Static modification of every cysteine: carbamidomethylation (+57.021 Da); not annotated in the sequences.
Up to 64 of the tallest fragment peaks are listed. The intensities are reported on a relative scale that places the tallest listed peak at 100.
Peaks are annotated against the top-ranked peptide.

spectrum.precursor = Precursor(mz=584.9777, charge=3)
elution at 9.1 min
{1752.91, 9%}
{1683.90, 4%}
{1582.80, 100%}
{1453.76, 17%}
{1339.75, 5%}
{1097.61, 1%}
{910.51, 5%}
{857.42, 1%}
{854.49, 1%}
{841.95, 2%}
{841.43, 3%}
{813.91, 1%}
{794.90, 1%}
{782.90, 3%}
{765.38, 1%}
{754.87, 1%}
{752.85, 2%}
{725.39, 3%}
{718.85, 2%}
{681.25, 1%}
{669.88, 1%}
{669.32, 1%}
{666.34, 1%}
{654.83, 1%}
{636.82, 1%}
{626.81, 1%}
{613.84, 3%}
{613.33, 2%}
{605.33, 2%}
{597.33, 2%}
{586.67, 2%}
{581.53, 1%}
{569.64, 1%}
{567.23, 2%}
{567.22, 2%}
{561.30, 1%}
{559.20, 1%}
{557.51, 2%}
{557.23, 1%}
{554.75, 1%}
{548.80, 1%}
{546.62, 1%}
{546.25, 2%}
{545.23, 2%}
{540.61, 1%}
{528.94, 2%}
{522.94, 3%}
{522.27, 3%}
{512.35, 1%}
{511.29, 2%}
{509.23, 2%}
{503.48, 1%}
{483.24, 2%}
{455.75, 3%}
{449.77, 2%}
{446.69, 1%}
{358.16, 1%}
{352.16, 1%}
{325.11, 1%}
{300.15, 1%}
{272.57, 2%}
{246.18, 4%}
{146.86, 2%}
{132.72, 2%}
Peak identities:
1582.80 → y_15
1453.76 → y_14
1752.91 → p
910.51 → y_9
246.18 → y_2
725.39 → y_7
455.75 → y_9 2+
782.90 → y_15-H2O 2+
841.43 → y_16 2+
597.33 → y_5
613.33 → y_12 2+
548.80 → y_11 2+
669.88 → y_13 2+
300.15 → b_3
794.90 → b_16-H2O 2+
358.16 → int. EDL
Likeliest peptide: AVEDLESVGKGAVHDVK, confident, 99%
Modified residues: none | Calculated monoisotopic mass: 1751.9054 Da | Explained intensity: 65% | Cleavages seen: 10 of 16 | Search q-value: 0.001 | Organism: Homo sapiens | Neutral mass: 1751.911 Da | Termini: one end was not made by the enzyme

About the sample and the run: In terms of species, the sample is from Homo sapiens. The digest was prepared with trypsin. The instrument in this experiment was timsTOF Pro; ions were fragmented by CID.